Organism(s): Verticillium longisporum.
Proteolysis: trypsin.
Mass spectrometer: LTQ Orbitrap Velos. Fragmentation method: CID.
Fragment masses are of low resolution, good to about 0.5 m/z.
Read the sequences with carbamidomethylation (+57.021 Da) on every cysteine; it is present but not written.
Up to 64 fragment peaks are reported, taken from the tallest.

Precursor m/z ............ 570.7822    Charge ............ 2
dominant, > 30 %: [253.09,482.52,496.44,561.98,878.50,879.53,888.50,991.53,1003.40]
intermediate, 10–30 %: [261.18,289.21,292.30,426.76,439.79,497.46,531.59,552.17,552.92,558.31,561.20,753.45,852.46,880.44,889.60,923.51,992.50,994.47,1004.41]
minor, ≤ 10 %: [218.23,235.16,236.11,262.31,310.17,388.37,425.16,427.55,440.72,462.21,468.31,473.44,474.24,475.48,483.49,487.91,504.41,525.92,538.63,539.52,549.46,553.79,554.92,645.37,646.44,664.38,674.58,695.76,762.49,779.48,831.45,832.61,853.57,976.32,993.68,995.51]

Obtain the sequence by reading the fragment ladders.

Precursor: m/z 570.7822; charge: 2+; neutral mass: 1139.550 Da.

We read the y series from the C-terminus, starting from water plus a proton (19.018):
y2 218.23: +199.21 = tentatively A + K/Q, order unknown
y3 289.21: +70.98 = A
y4 388.37: +99.16 = V
y6 645.37: +257.00 = tentatively A + W, or C(+57.02) + P, or E + K/Q, or R + T, order unknown
y7 831.45: +186.08 = W
y8 888.50: +57.05 = G
y9 1003.40: +114.90 = D
From the last y ion to the whole peptide (MH+): 137.16 = H

In the b series, reading runs from the N-terminus and begins at a proton (1.007):
b2 253.09: +252.08 = tentatively D + H, order unknown
b3 310.17: +57.08 = G
b4 496.44: +186.27 = W
b6 753.45: +257.01 = tentatively A + W, or C(+57.02) + P, or E + K/Q, or R + T, order unknown
b7 852.46: +99.01 = V
b8 923.51: +71.05 = A
b9 994.47: +70.96 = A
From the final b ion to the whole peptide (MH+ minus water): 128.08 = K/Q

Partial sequence: HDGW{257.01}VAA(K/Q).

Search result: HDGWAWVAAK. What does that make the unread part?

AW accounts for the 257.01 gap (calc. 257.116).
Calculated mass 1139.551 Da; observed 1139.550 Da.

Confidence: very high, 99%
Ion assignments:
218.23,y(2)+
235.16,b(2)-H2O+
253.09,b(2)+
289.21,y(3)+
292.30,b(3)-H2O+
310.17,b(3)+
388.37,y(4)+
426.76,b(7)++
468.31,a(4)+
496.44,b(4)+
497.46,b(4)+ 13C
561.98,prec-H2O++
645.37,y(6)+
753.45,b(6)+
831.45,y(7)+
832.61,y(7)+ 13C
852.46,b(7)+
853.57,b(7)+ 13C
888.50,y(8)+
889.60,y(8)+ 13C
923.51,b(8)+
994.47,b(9)+
995.51,b(9)+ 13C
1003.40,y(9)+
1004.41,y(9)+ 13C